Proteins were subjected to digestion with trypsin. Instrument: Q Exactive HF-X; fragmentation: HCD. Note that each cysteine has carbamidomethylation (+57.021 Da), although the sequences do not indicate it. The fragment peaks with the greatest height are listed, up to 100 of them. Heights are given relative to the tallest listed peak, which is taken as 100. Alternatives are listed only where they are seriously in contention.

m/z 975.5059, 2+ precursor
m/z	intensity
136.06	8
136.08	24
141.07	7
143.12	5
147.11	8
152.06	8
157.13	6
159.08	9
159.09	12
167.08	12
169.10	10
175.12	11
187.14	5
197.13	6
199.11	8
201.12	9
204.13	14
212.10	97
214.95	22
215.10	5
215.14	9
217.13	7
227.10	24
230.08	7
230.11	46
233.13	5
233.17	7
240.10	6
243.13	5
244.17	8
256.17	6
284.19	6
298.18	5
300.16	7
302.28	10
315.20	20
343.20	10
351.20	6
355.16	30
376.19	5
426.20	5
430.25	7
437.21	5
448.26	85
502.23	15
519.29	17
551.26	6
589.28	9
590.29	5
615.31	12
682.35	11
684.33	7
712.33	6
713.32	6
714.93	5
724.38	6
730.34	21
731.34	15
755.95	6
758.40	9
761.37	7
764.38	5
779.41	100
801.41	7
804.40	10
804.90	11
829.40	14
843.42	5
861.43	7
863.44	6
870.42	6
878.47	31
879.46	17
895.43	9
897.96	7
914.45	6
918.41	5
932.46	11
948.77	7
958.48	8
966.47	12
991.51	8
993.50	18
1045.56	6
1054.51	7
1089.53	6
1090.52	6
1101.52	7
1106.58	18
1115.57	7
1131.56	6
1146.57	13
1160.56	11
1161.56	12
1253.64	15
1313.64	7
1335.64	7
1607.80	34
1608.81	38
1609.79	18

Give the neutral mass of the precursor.
Subtract 1.00728 from the m/z and multiply the result by 2: 1948.997 Da.

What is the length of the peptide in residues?
Its length is 18 residues.

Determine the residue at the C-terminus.
K, that is, lysine.

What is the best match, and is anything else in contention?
{"ASALPEQFLDVPYAPFGK": "99%"}

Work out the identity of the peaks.
147.11 y1
204.13 y2
351.20 y3
448.26 y4
519.29 y5
682.35 y6
779.41 y7
878.47 y8
993.50 y9
1106.58 y10
1253.64 y11
1607.80 y14
804.40 y14++
159.08 b2
230.11 b3
343.20 b4
141.07 b2-H2O
212.10 b3-H2O
1054.51 b10-H2O
315.20 a4
169.10 internal AP
197.13 internal VP
199.11 internal PE-CO
215.10 internal DV
227.10 internal PE
355.16 internal PEQ
502.23 internal PEQF
615.31 internal PEQFL
730.34 internal PEQFLD
136.08 Imm-Y
1608.81 y14 isotope

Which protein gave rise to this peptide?
Eukaryotic translation initiation factor 3 subunit D (EIF3d, D8LNN8), residues 26 to 43.

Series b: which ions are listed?
b2, b3 and b4.

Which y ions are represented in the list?
y1, y2, y3, y4, y5, y6, y7, y8, y9, y10, y11 and y14.

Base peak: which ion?
It is y7 at m/z 779.41: the last 7 residues (PYAPFGK), charge 1+.